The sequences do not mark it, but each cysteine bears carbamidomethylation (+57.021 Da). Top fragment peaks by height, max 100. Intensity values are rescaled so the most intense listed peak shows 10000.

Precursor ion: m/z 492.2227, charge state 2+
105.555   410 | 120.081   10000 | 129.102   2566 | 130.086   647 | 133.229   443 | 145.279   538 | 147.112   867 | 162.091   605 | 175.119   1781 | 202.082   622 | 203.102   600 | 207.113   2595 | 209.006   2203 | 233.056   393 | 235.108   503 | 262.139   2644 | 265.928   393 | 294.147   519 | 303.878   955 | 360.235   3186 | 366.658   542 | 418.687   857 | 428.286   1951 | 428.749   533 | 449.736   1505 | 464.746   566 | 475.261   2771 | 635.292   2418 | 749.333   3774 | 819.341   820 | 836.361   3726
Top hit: FSNCN(deam)GKR
Confidence: confident, 99%
Molecular formula: C39H62N14O14S
Calculated monoisotopic mass: 982.4291 Da
Precursor mass error: +1.8 ppm
Matched intensity: 65%
Bonds covered: 6 of 7
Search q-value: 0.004
Protein match: Cadherin-2 (CDH2, P19022)
Taxon: Homo sapiens
Labelled peaks: F immonium 120.081 | y1 175.119 | internal SN 202.082 | a2 207.113 | b2 235.108 | y3 360.235 | y6-17^2 366.658 | y7^2 418.687 | y4 475.261 | y5 635.292 | y6 749.333 | y7-17 819.341 | y7 836.361

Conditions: Taxonomy: Homo sapiens. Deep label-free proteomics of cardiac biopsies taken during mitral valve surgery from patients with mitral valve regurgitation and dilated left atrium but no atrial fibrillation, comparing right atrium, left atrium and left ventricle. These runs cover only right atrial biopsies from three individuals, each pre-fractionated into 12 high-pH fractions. The proteins underwent trypsin digestion. Instrument and fragmentation method: Q Exactive, HCD.